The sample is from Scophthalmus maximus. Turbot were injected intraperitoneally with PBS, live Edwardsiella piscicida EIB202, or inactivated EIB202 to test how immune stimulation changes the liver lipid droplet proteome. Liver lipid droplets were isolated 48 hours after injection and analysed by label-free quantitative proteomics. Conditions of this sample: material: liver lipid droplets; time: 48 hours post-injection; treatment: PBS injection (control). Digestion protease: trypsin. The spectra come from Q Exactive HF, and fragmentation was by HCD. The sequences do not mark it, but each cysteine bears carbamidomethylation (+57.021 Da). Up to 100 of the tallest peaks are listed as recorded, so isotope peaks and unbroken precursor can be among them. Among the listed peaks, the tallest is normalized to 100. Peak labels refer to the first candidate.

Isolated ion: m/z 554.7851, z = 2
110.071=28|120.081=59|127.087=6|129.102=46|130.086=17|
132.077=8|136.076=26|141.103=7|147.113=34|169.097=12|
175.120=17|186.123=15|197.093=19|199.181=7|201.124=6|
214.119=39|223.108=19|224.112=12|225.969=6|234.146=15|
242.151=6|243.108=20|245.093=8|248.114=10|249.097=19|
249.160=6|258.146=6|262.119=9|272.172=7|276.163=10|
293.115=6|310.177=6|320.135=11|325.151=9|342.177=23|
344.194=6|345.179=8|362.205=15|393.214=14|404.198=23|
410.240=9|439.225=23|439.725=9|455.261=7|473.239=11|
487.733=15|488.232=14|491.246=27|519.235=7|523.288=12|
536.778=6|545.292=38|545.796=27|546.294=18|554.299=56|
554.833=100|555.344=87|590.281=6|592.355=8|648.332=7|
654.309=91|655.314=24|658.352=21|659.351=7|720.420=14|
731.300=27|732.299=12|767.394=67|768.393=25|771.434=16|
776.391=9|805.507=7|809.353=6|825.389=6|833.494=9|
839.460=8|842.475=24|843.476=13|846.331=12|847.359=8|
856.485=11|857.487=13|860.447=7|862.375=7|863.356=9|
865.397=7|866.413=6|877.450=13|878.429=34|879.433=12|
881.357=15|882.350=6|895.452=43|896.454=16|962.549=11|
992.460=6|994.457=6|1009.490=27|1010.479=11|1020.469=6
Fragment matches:
- y(1), 147.113
- y(2), 234.146
- y(3), 362.205
- y(4), 491.246
- y(5), 654.309
- y(6), 767.394
- y(7), 895.452
- y(8), 1009.490
- b(2), 214.119
- b(3), 342.177
- b(4), 455.261
- y(1)-H2O, 129.102
- y(1)-NH3, 130.086
- y(3)-H2O, 344.194
- y(3)-NH3, 345.179
- y(4)-H2O, 473.239
- y(7)-NH3, 878.429
- y(7)-H2O²⁺, 439.225
- y(8)-NH3, 992.460
- b(2)-NH3, 197.093
- b(3)-NH3, 325.151
- a(2), 186.123
- internal QL, 242.151
- internal NQ, 243.108
- internal YE, 293.115
- immonium Y, 136.076
- y(7)-H2O²⁺ M+1, 439.725
- y(5) M+1, 655.314
- y(6) M+1, 768.393
- y(7)-NH3 M+1, 879.433
- y(7) M+1, 896.454
Leading candidate: VNQLYEQSK
Probability: 99%
PTMs: none; Elemental formula: C48H77N13O17; Calculated monoisotopic mass: 1107.5560 Da; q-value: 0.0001; Order not fixed by the main ion series: none